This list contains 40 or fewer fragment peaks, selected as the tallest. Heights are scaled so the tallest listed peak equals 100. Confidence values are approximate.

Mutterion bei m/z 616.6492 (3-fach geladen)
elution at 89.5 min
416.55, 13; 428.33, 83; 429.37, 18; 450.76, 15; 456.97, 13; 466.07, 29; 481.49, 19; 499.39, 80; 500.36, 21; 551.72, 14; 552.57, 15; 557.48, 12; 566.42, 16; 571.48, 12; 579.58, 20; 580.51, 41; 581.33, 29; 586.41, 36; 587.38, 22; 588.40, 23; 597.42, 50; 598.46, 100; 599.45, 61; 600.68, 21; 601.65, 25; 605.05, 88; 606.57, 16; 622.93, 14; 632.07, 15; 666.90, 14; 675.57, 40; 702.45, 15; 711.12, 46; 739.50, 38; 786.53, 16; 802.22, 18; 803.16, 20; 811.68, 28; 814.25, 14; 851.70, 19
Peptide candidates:
1. IISNASC[+57.0215]TTNC[+71.0371]LAPLAK (confidence 0.40)
2. something unlisted (confidence 0.60)
Observed mass: 1846.926 Da
Assignments:
428.33	y4 or b4
450.76	y8++
499.39	y5 or b5
586.41	b6
632.07	y11++
675.57	y12++ or b12++
711.12	y13++ or b13++
786.53	y7
811.68	y15++
851.70	b16++

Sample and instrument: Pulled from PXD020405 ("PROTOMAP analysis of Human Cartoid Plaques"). Organism of origin: Homo sapiens. The sample: material: carotid atherosclerotic plaque tissue; clinical group: carotid atherosclerosis; method: SDS-PAGE in-gel tryptic digest, label-free LC-MS/MS; fraction: gel band 15. The digestion used trypsin. Fragmentation: CID. Low-resolution MS/MS; allow 0.5 m/z on fragment masses.